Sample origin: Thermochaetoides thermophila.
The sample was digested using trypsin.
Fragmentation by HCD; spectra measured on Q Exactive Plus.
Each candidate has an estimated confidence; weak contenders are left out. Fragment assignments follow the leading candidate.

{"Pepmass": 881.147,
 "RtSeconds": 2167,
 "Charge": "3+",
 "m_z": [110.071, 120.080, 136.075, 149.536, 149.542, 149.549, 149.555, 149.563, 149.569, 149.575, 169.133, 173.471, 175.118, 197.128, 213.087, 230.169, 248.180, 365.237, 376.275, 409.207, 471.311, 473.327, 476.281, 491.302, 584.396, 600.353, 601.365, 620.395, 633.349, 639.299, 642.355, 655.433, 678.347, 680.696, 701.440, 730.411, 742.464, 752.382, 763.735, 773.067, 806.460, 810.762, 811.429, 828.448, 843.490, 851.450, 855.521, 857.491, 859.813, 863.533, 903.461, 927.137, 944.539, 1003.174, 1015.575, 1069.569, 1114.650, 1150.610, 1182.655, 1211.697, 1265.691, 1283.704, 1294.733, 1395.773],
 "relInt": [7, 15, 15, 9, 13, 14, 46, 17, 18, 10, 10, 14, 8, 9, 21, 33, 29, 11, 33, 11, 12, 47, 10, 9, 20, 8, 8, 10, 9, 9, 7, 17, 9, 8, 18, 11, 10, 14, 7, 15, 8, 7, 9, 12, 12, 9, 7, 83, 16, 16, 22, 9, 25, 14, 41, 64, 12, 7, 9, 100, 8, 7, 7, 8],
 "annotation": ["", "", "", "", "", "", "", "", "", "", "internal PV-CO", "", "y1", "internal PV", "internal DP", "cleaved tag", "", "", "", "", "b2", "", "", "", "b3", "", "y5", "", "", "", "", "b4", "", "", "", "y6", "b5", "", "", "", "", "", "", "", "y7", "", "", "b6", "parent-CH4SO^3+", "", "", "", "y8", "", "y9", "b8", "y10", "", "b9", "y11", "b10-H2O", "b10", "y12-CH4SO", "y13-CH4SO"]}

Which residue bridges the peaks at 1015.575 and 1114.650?
The interval measures 99.075 and matches valine (V), residue mass 99.068.

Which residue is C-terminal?
R, that is, arginine.

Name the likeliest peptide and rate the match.
1. (+229.16)-QILASDPDITM(+15.99)PVATIEALIER, probability 99%

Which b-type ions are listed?
b2, b3, b4, b5, b6, b8, b9 and b10.